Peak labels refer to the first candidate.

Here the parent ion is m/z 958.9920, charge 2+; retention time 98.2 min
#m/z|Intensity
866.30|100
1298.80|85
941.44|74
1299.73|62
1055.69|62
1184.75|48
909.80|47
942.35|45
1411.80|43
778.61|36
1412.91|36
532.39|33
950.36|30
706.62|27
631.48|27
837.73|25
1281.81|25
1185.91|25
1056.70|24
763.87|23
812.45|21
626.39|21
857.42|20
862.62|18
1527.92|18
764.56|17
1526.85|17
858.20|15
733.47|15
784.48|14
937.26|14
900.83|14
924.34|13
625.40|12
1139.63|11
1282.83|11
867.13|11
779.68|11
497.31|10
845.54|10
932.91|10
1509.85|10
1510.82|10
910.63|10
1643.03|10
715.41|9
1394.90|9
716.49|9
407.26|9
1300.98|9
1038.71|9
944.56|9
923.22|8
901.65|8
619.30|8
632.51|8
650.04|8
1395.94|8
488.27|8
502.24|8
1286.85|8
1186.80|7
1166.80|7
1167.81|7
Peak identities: 532.39: y5, 631.48: y6, 778.61: y7, 941.44: y8, 1055.69: y9, 1184.75: y10, 1298.80: y11, 650.04: y11²⁺, 1411.80: y12, 706.62: y12²⁺, 1526.85: y13, 837.73: y14²⁺, 866.30: y15²⁺, 909.80: y16²⁺, 619.30: b6, 733.47: b7, 862.62: b8, 1139.63: b10, 1286.85: b11, 1166.80: y10-H2O, 1509.85: y13-NH3, 488.27: b5-H2O, 715.41: b7-H2O, 845.54: b8-NH3, 950.36: precursor-H2O²⁺, 632.51: y6 isotope, 779.68: y7 isotope, 942.35: y8 isotope, 1056.70: y9 isotope, 1185.91: y10 isotope, 1299.73: y11 isotope, 1412.91: y12 isotope, 1510.82: y13-NH3 isotope, 1527.92: y13 isotope
Ranked matches:
  VSGFDLNENYFVSGLKK (0.99)
PTMs: none
Elemental formula: C88H133N21O27
Monoisotopic mass: 1915.9680 Da
Bond coverage: 12 of 16
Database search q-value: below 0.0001
Organism: Staphylococcus aureus
Observed mass: 1915.969 Da
Order not fixed by the main ion series: S13-K17

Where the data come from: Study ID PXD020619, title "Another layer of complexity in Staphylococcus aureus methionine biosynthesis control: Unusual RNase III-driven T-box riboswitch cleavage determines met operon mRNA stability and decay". The origin of the sample is Staphylococcus aureus subsp. aureus str. Newman. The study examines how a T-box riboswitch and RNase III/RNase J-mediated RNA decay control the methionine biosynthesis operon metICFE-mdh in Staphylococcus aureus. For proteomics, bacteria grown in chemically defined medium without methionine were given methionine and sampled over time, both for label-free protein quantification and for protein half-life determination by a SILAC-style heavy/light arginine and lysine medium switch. Sample details: strain: Newman; material: cells; medium: chemically defined medium without methionine; treatment: methionine addition after methionine deprivation; dose: 10 mM methionine; time: 60 min after methionine addition; method: Orbitrap Elite, label-free. Proteolytic enzyme: trypsin. The peptide ions were fragmented by CID. Fragments were measured at unit resolution, so match them within 0.5 m/z.